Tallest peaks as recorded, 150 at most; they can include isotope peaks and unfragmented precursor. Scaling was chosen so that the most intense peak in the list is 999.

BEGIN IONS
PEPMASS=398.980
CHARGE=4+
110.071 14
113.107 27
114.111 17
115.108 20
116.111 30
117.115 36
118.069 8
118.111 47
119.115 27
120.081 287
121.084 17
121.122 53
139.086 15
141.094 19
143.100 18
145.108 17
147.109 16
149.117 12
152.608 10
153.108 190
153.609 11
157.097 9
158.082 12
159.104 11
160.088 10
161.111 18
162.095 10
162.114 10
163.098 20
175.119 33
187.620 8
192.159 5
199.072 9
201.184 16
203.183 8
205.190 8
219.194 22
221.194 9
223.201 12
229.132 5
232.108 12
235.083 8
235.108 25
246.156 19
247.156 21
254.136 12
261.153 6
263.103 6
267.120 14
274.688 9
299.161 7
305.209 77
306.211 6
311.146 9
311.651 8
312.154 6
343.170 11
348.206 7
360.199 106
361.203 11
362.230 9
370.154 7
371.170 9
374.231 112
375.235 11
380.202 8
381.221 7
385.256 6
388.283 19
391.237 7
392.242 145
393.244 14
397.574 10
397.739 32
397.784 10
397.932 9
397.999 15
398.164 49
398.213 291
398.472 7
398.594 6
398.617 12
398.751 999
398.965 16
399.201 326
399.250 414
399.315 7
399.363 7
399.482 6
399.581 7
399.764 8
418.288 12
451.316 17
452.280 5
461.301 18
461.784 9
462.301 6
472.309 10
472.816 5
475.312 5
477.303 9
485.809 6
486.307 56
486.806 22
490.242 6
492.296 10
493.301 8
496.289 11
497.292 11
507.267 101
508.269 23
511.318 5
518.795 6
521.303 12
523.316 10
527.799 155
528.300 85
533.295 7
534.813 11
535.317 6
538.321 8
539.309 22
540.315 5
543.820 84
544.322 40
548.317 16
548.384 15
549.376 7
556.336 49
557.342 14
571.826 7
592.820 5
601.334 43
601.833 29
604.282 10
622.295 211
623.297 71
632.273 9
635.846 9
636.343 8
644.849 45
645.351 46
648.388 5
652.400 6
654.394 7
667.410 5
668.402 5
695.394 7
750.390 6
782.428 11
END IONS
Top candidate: (+304.21)-SFK(+304.21)DFNAR, firm
Calculated monoisotopic mass: 1591.8932 Da | Share of listed intensity explained: 31% | Bond coverage: 7 of 7 | Protein: RNA helicase (helicase_5, B7GEM2) | Protein positions: 334-341 | Stretches of unproven order: none
Fragment annotation: y5 (622.295) | y6++ (527.799) | b1 (392.242) | y3 (360.199) | y4 (507.267) | y6++ M+1 (528.300) | b4++ (543.820) | tag ion (305.209) | y5 M+1 (623.297) | b3++ (486.307) | reporter (121.122) | reporter (118.111) | y7++ (601.334) | b4++ M+1 (544.322) | reporter (117.115) | y1 (175.119) | reporter (116.111) | y7++ M+1 (601.833) | reporter (119.115) | reporter (113.107) | internal-DF-CO (235.108) | y4 M+1 (508.269) | b3++ M+1 (486.806) | b2 (539.309) | reporter (115.108) | y2 (246.156) | reporter (114.111) | b1 M+1 (393.244) | y4++ (254.136) | b2-H2O (521.303) | y3 M+1 (361.203) | y3-NH3 (343.170) | b4-H2O++ (534.813) | y5-H2O (604.282) | b3-H2O++ (477.303) | internal-DF (263.103) | tag ion M+1 (306.211) | y6-H2O++ (518.795) | b4-H2O++ M+1 (535.317) | y4-NH3 (490.242) | a2 (511.318) | y2-NH3 (229.132) | y7-NH3++ (592.820) | b2 M+1 (540.315)

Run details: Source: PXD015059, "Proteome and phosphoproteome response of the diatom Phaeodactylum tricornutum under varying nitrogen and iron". The sample originates from Phaeodactylum tricornutum. Cleavage enzyme: trypsin. Measured on LTQ Orbitrap Velos.